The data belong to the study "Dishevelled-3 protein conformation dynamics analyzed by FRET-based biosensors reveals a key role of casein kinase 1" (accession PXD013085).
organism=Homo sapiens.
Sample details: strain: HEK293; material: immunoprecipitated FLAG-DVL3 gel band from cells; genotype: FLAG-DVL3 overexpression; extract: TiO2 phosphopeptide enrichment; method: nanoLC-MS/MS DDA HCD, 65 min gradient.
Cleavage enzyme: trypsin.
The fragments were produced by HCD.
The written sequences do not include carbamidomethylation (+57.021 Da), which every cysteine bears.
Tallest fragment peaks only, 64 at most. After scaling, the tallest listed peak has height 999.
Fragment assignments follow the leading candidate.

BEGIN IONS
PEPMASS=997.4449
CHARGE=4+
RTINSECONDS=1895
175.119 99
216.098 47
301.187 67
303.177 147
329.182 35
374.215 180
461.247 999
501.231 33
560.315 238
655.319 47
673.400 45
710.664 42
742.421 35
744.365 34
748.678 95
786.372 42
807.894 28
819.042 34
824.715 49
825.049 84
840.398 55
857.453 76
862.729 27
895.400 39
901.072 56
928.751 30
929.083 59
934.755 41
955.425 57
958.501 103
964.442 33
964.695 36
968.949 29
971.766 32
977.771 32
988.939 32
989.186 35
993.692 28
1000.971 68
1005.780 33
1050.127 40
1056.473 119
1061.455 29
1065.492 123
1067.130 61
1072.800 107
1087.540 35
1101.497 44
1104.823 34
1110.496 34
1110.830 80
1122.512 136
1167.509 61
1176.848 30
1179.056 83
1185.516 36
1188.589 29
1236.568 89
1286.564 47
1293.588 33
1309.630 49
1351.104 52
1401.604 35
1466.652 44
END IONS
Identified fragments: y1 at 175.119, y2 at 303.177, y3 at 374.215, y4 at 461.247, y5 at 560.315, y6 at 673.400, y7 at 840.398, y8 at 955.425, y9 at 1056.473, y10 at 1185.516, y11 at 1286.564, b3 at 216.098, b4 at 329.182, b6 at 501.231, b8 at 744.365, b13 at 1309.630, b13^2 at 655.319, b16^2 at 807.894, b21^2 at 1000.971, b22^2 at 1065.492, b22^3 at 710.664, b23^2 at 1122.512, b23^3 at 748.678, b24^2 at 1179.056, b24^3 at 786.372, b25^2 at 1236.568, b25^3 at 824.715, b26^2 at 1293.588, b26^3 at 862.729, b27^2 at 1351.104, b27^3 at 901.072, b28^3 at 934.755, b29^3 at 977.771, y7-H3PO4 at 742.421, y8-H3PO4 at 857.453, y9-H3PO4 at 958.501, y10-H3PO4 at 1087.540, y10-H2O at 1167.509, y11-H3PO4 at 1188.589, a4 at 301.187, b25^3 M+1 at 825.049
Sequence: TGGIGDSRPPSFHPHAGGGSQENLDNDTETDS(ph)LVSAQR
Certainty: 99%
PTMs: phosphorylation on S32
Molecular formula: C160H249N52O66P
Matched intensity: 80%
Cleavages seen: 23 of 37
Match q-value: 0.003
Protein match: Segment polarity protein dishevelled homolog DVL-3 (DVL3, Q92997)
Protein positions: 106-143
Measured neutral mass: 3985.750 Da
Order not fixed by the main ion series: T1-G3, G5-D6, S7-R8, P9-H13, P14-A16, G17-Q21